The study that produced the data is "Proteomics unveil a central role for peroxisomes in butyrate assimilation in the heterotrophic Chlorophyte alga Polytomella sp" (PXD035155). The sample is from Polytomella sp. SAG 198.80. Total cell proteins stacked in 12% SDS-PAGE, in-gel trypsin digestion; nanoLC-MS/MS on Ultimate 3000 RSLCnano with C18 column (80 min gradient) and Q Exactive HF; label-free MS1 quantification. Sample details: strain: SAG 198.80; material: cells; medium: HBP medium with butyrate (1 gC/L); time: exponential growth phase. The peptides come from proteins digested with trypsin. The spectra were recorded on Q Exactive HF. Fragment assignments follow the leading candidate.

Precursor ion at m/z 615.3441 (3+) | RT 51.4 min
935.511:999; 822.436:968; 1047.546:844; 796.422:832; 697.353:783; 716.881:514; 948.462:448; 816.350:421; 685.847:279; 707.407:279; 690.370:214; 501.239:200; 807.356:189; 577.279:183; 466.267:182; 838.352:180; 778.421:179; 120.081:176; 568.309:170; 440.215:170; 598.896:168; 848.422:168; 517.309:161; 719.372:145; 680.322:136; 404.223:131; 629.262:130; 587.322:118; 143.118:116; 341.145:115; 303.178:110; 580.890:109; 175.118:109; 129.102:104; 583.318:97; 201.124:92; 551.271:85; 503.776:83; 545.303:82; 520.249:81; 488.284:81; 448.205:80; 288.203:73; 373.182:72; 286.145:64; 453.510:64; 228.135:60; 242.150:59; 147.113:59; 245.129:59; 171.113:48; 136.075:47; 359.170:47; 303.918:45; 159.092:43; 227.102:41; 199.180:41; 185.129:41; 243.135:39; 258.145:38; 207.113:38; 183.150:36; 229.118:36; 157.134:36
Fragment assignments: 147.113 is y1 +K, 466.267 is y4 +GYV, 707.407 is y6 +LQ, 822.436 is y7 +D, 935.511 is y8 +I, 229.118 is b2 +DL, 583.318 is b5 +KPE, 697.353 is b6 +N, 796.422 is b7 +V, 129.102 is y1-H2O, 680.322 is b6-NH3, 778.421 is b7-H2O, 201.124 is a2, 227.102 is internal PE, 242.150 is internal LQ, 341.145 is internal PEN, 440.215 is internal PENV, 136.075 is imm. Y
Shortlist:
* DLKPENVLIDLQGYVK - 99%
Chemical formula: C84H138N20O26
Share of listed intensity explained: 44%
Bonds covered: 9 of 15
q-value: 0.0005
Protein: cGMP-dependent protein kinase (PPAR00522_LOCUS3358, A0A7S0USJ8)
Residues: 535-550
Order not shown by the fragments: D1-L2, K3-E5, L11-Q12, G13-V15